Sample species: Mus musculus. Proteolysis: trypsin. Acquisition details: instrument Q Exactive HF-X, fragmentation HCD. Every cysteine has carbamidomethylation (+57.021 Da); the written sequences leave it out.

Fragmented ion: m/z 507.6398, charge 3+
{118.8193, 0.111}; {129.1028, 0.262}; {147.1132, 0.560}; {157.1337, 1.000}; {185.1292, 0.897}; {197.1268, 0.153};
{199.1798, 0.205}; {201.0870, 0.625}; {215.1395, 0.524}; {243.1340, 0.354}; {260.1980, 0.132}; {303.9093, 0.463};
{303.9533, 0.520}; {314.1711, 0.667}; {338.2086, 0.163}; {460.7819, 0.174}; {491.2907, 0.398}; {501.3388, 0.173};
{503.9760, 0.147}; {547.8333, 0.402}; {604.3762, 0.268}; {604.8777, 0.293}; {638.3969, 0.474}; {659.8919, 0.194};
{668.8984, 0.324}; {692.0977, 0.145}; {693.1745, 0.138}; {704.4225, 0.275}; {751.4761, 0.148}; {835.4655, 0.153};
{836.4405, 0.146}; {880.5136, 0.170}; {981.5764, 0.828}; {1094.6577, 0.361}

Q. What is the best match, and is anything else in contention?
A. IAELLTELHQLIK
How sure: 0.99

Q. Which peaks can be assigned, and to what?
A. y1 at 147.11; y2 at 260.20; y4 at 501.34; y5 at 638.40; y6 at 751.48; y8 at 981.58; y8(2+) at 491.29; y9 at 1094.66; y9(2+) at 547.83; y10(2+) at 604.38; y11(2+) at 668.90; y12(2+) at 704.42; b2 at 185.13; b3 at 314.17; y1-H2O at 129.10; y11-H2O(2+) at 659.89; a2 at 157.13; internal-LT-H2O at 197.13; internal-AE at 201.09; internal-LT at 215.14; internal-EL at 243.13; y10(2+) 13C at 604.88

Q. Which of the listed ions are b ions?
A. b2 and b3.

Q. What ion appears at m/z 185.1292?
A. Assignment for m/z 185.1292: b2, i.e. the first 2 residues (IA), charge 1+.

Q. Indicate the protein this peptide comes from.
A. SAGA-associated factor 29 (Sgf29, Q9DA08), residues 10 to 22.

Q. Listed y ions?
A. y1, y2, y4, y5, y6, y8, y9, y10, y11 and y12.